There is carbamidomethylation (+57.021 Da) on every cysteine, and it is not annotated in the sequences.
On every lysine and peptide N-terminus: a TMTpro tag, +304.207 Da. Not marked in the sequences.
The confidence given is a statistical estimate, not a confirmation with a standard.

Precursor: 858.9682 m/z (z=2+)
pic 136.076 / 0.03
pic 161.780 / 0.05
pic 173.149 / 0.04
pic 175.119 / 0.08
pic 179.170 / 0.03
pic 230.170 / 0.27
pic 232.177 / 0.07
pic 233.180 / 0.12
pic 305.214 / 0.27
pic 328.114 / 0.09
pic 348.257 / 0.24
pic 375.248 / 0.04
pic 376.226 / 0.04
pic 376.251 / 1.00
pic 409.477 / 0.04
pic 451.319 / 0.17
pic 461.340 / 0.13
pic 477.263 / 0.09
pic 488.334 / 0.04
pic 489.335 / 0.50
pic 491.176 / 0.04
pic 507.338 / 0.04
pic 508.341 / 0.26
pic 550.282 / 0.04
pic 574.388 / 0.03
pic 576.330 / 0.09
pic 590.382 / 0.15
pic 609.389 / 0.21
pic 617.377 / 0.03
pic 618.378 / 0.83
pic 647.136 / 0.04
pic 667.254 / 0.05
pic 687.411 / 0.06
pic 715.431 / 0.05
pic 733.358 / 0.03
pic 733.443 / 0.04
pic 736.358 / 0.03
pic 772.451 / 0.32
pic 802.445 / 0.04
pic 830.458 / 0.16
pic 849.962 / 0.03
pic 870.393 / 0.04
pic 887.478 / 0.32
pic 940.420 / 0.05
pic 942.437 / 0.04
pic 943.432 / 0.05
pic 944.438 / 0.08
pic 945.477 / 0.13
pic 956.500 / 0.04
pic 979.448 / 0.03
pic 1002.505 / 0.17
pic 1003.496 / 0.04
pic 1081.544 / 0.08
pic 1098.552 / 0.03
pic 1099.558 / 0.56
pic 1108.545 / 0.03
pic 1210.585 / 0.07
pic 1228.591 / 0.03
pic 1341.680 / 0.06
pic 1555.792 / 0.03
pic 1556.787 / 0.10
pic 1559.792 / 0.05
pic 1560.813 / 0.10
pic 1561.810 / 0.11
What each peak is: 136.076 [Y immonium] | 305.214 [intact tag] | 328.114 [internal PN(+0.98)D] | 348.257 [a1] | 376.251 [b1] | 451.319 [y1] | 461.340 [a2] | 489.335 [b2] | 491.176 [internal PN(+0.98)DY] | 508.341 [y2] | 550.282 [y7++] | 590.382 [a3] | 609.389 [y3] | 618.378 [b3] | 715.431 [b4] | 772.451 [y4] | 830.458 [b5] | 849.962 [prec-H2O++] | 887.478 [y5] | 945.477 [b6] | 1002.505 [y6] | 1081.544 [y7-H2O] | 1099.558 [y7] | 1108.545 [b7] | 1210.585 [y8-H2O] | 1228.591 [y8] | 1341.680 [y9]
Best candidate: AIEPN(+0.98)DYTGK
Conf.: 0.99
Modified residues: deamidation on N5
Theoretical neutral mass: 1715.9227 Da
Mass error: -0.5 ppm
Matched intensity: 73%
Backbone bonds with an ion: 9 of 9
Protein: Gamma-glutamylcyclotransferase (GGCT, O75223)
Residues whose order the peaks leave open: none

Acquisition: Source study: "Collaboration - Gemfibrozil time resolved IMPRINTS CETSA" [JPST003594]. The sample material stems from Homo sapiens. Experimental condition: strain: PC3; fraction: 5. The enzyme used for digestion was trypsin. MS/MS on Q Exactive, fragmentation by HCD.